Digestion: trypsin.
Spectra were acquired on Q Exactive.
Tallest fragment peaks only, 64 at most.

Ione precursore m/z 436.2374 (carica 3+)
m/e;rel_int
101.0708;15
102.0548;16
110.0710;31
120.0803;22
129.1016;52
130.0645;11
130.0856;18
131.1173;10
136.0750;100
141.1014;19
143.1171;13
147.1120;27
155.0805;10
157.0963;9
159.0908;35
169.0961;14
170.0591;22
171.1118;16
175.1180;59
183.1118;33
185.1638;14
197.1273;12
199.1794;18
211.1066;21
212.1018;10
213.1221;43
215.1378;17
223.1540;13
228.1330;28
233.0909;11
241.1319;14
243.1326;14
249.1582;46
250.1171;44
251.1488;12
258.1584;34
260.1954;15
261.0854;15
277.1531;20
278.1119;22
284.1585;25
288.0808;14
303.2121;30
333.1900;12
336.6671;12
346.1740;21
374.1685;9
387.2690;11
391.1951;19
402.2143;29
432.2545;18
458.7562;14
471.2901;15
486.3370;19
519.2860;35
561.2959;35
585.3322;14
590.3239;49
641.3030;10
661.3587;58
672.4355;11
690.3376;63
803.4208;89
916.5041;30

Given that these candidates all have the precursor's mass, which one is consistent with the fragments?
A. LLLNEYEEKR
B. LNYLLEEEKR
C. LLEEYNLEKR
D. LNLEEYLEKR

Pick B, LNYLLEEEKR.

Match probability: 99%
Ion assignments:
  102.0548 E immonium
  136.0750 Y immonium
  175.1180 y(1)
  211.1066 b(2)-NH3
  228.1330 b(2)
  303.2121 y(2)
  336.6671 y(5)-H2O++
  374.1685 b(3)-NH3
  391.1951 b(3)
  402.2143 y(6)++
  432.2545 y(3)
  458.7562 y(7)++
  561.2959 y(4)
  690.3376 y(5)
  803.4208 y(6)
  916.5041 y(7)